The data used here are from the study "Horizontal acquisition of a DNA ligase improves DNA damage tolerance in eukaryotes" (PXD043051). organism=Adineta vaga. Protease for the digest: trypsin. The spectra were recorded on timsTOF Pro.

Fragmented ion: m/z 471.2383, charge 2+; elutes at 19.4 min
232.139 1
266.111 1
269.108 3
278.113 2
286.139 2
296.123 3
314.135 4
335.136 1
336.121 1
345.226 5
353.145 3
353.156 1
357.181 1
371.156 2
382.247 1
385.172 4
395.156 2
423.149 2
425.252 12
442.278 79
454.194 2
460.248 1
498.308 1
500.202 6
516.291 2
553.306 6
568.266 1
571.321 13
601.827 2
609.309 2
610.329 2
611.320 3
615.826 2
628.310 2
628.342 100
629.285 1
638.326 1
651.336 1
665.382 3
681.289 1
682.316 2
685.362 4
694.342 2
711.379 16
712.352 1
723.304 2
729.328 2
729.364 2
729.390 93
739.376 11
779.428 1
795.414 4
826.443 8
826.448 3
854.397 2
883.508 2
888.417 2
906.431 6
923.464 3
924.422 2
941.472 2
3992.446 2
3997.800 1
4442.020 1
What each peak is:
ion	m/z
y6	628.342
y7	729.390
y4	442.278
y7-18	711.379
y5	571.321
y4-17	425.252
y8	826.443
y5-18	553.306
b5	500.202
y3	345.226
b3	314.135
int. PTGE	385.172
b4-18	353.145
y6-17	611.320
b3-18	296.123
b4	371.156
p	941.472
a3	286.139
y6-18	610.329
y2	232.139
Best hit: DPTGEPLGR [0.99]
Mods: none
Monoisotopic mass: 940.4614 Da
Precursor error: +0.7 ppm
Explained intensity: 79%
Cleavages seen: 7 of 8
Observed mass: 940.462 Da